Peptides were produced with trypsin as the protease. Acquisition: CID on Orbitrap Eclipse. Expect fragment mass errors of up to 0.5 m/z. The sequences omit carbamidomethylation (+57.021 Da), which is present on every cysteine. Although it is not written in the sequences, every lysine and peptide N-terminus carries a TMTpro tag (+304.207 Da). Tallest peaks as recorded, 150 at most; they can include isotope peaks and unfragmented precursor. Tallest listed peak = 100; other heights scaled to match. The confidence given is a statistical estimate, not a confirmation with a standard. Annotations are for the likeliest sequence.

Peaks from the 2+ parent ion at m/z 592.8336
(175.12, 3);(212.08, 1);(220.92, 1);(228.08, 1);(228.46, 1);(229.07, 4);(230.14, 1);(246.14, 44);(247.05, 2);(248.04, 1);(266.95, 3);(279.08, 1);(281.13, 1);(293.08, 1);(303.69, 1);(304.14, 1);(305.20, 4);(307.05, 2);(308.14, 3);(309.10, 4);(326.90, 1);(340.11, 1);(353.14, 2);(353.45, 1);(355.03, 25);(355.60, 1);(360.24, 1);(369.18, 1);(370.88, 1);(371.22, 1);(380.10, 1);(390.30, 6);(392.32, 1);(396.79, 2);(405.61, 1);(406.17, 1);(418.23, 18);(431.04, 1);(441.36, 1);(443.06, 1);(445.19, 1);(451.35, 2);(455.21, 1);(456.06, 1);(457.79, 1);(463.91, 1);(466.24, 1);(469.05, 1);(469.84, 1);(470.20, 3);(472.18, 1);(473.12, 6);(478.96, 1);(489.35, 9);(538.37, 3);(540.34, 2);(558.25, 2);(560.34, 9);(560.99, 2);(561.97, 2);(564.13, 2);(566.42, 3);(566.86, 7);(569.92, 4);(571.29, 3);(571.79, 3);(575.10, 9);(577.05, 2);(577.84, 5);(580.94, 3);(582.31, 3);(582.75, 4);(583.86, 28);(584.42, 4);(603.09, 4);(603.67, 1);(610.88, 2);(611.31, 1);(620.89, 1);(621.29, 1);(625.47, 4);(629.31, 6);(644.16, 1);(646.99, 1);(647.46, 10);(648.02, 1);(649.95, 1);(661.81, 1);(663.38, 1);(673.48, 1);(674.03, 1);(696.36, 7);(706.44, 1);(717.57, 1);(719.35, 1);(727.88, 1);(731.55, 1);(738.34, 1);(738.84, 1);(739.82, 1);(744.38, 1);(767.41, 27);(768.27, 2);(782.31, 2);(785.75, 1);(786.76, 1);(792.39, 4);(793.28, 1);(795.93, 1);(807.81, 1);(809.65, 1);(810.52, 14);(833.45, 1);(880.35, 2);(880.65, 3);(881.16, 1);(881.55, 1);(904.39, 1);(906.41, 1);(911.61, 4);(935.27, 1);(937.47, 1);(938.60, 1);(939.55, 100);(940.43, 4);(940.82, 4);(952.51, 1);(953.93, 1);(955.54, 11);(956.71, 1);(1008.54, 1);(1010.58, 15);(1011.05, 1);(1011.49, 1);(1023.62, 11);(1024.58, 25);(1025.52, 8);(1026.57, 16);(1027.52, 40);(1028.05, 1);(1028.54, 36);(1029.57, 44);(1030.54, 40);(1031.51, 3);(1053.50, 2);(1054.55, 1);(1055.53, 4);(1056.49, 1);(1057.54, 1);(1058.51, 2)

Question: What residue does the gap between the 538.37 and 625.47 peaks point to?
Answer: The spacing of 87.10 matches serine (S), whose residue mass is 87.03.

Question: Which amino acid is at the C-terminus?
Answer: Arginine (R).

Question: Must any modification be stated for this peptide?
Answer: None.

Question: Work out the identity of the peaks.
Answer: 175.12 (y1 +R) | 246.14 (y2 +A) | 538.37 (y4 +YE) | 625.47 (y5 +S) | 696.36 (y6 +A) | 767.41 (y7 +A) | 418.23 (b1 +L) | 489.35 (b2 +A) | 560.34 (b3 +A) | 647.46 (b4 +S) | 810.52 (b5 +Y) | 939.55 (b6 +E) | 1010.58 (b7 +A) | 229.07 (y2-NH3) | 792.39 (b5-H2O) | 390.30 (a1) | 583.86 (p-H2O++) | 768.27 (y7 isotope) | 793.28 (b5-H2O isotope) | 940.43 (b6 isotope)

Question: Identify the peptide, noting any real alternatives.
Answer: LAASYEAR (0.99)

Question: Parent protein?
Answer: Regulator of the mannose operon, ManO (KY5_3191c, A0A291Q942), residues 179 to 186.

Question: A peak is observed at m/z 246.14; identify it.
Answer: The identity of the m/z 246.14 peak is y2: the last 2 residues (AR), charge 1+.